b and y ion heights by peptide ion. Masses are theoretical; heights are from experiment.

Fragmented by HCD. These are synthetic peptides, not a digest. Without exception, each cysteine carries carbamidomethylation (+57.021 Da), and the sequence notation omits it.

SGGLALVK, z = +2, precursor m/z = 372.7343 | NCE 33
- (145.061 : 620) = b2
- (147.113 : 1000) = y1
- (202.082 : 260) = b3
- (246.181 : 680) = y2
- (315.166 : 40) = b4
- (359.265 : 290) = y3
- (386.203 : 90) = b5
- (430.302 : 600) = y4
- (543.386 : 120) = y5
- (600.408 : 410) = y6
- (657.429 : 550) = y7

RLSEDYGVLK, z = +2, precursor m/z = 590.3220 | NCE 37
- (147.113 : 500) = y1
- (260.197 : 380) = y2
- (270.192 : 20) = b2
- (359.265 : 30) = y3
- (411.193 : 40) = b7^2
- (416.287 : 30) = y4
- (486.267 : 60) = b4
- (579.350 : 100) = y5
- (601.294 : 690) = b5
- (764.357 : 60) = b6
- (821.379 : 1000) = b7
- (920.447 : 630) = b8
- (1033.531 : 140) = b9

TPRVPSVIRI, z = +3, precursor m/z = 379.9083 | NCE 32
- (178.108 : 30) = b3^2
- (227.642 : 40) = b4^2
- (276.169 : 20) = b5^2
- (288.203 : 370) = y2
- (342.724 : 50) = y6^2
- (355.209 : 300) = b3
- (401.287 : 640) = y3
- (454.277 : 450) = b4
- (470.309 : 110) = y8^2
- (500.355 : 370) = y4
- (518.835 : 1000) = y9^2
- (587.388 : 490) = y5
- (638.362 : 150) = b6
- (684.440 : 210) = y6
- (737.430 : 10) = b7
- (783.509 : 70) = y7

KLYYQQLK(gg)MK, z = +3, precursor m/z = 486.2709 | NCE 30
- (147.113 : 170) = y1
- (242.186 : 90) = b2
- (260.649 : 10) = y3^2
- (278.153 : 360) = y2
- (348.689 : 80) = b5^2
- (405.250 : 360) = b3
- (412.719 : 30) = b6^2
- (469.261 : 20) = b7^2
- (520.291 : 1000) = y3
- (526.781 : 10) = y7^2
- (568.313 : 440) = b4
- (633.375 : 570) = y4
- (761.434 : 250) = y5
- (824.430 : 190) = b6
- (889.492 : 30) = y6
- (937.514 : 80) = b7

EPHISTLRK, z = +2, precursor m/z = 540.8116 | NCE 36
- (147.113 : 10) = y1
- (303.214 : 30) = y2
- (364.162 : 100) = b3
- (416.298 : 30) = y3
- (427.764 : 540) = y7^2
- (467.759 : 240) = b8^2
- (476.290 : 420) = y8^2
- (517.346 : 90) = y4
- (604.378 : 1000) = y5
- (717.462 : 560) = y6
- (854.521 : 210) = y7
- (934.510 : 30) = b8

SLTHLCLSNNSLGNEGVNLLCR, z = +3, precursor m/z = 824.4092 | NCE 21
- (175.119 : 40) = y1
- (335.150 : 80) = y2
- (448.234 : 80) = y3
- (561.318 : 40) = y4
- (614.293 : 160) = b11^2
- (622.824 : 40) = y11^2
- (670.835 : 80) = b12^2
- (675.361 : 200) = y5
- (756.367 : 40) = b14^2
- (820.888 : 240) = b15^2
- (823.899 : 1000) = y15^2
- (825.429 : 40) = b7
- (831.451 : 320) = y7
- (849.399 : 80) = b16^2
- (898.933 : 80) = b17^2
- (955.955 : 40) = b18^2
- (960.493 : 80) = y8
- (1012.497 : 80) = b19^2
- (1074.536 : 40) = y9
- (1131.557 : 240) = y10
- (1227.579 : 80) = b11
- (1340.663 : 40) = b12

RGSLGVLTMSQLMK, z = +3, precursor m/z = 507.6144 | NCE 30
- (147.113 : 170) = y1
- (236.137 : 10) = b5^2
- (278.153 : 90) = y2
- (301.162 : 10) = b3
- (342.214 : 10) = b7^2
- (369.188 : 20) = y6^2
- (391.237 : 70) = y3
- (392.737 : 100) = b8^2
- (414.246 : 20) = b4
- (419.712 : 20) = y7^2
- (471.267 : 500) = b5
- (501.774 : 10) = b10^2
- (519.296 : 40) = y4
- (570.336 : 1000) = b6
- (606.328 : 380) = y5
- (622.345 : 20) = b12^2
- (683.420 : 290) = b7
- (737.368 : 320) = y6
- (784.468 : 90) = b8
- (838.416 : 470) = y7
- (951.500 : 70) = y8
- (1130.599 : 20) = b11

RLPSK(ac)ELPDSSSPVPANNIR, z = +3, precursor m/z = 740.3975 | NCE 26
- (175.119 : 30) = y1
- (270.192 : 50) = b2
- (342.693 : 440) = y6^2
- (377.216 : 60) = b6^2
- (392.227 : 20) = y7^2
- (433.758 : 80) = b7^2
- (440.754 : 130) = y8^2
- (482.285 : 10) = b8^2
- (484.270 : 50) = y9^2
- (516.289 : 30) = y4
- (539.798 : 30) = b9^2
- (583.314 : 80) = b10^2
- (587.326 : 40) = y5
- (624.383 : 40) = b5
- (626.830 : 80) = b11^2
- (670.346 : 60) = b12^2
- (677.341 : 130) = y13^2
- (684.379 : 1000) = y6
- (718.873 : 40) = b13^2
- (753.425 : 250) = b6
- (768.407 : 50) = b14^2
- (783.447 : 70) = y7
- (866.509 : 710) = b7
- (880.500 : 950) = y8
- (909.473 : 10) = b17^2
- (967.532 : 130) = y9
- (1054.564 : 60) = y10
- (1078.589 : 120) = b9
- (1141.596 : 30) = y11
- (1165.621 : 60) = b10
- (1252.653 : 70) = b11
- (1256.623 : 20) = y12
- (1339.685 : 220) = b12
- (1353.676 : 80) = y13
- (1535.806 : 60) = b14

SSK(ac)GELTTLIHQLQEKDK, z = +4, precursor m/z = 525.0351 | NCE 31
- (147.113 : 150) = y1
- (175.071 : 140) = b2
- (262.140 : 200) = y2
- (266.124 : 50) = b5^2
- (345.177 : 130) = b3
- (390.235 : 50) = y3
- (417.907 : 40) = y10^3
- (451.589 : 80) = y11^3
- (513.272 : 710) = y8^2
- (519.277 : 70) = y4
- (531.241 : 290) = b5
- (569.814 : 670) = y9^2
- (626.356 : 530) = y10^2
- (644.325 : 70) = b6
- (647.336 : 50) = y5
- (676.880 : 1000) = y11^2
- (727.404 : 750) = y12^2
- (760.420 : 210) = y6
- (783.946 : 210) = y13^2
- (848.467 : 60) = y14^2
- (876.978 : 80) = y15^2
- (888.479 : 240) = y7
- (1025.537 : 220) = y8
- (1138.621 : 60) = y9

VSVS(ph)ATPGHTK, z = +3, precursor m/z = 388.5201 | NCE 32
- (147.113 : 60) = y1
- (187.108 : 20) = b2
- (193.113 : 20) = y3^2
- (248.160 : 140) = y2
- (270.150 : 300) = y5^2
- (320.674 : 40) = y6^2
- (385.219 : 160) = y3
- (442.241 : 260) = y4
- (453.174 : 20) = b4
- (539.294 : 1000) = y5
- (640.341 : 150) = y6
- (711.378 : 60) = y7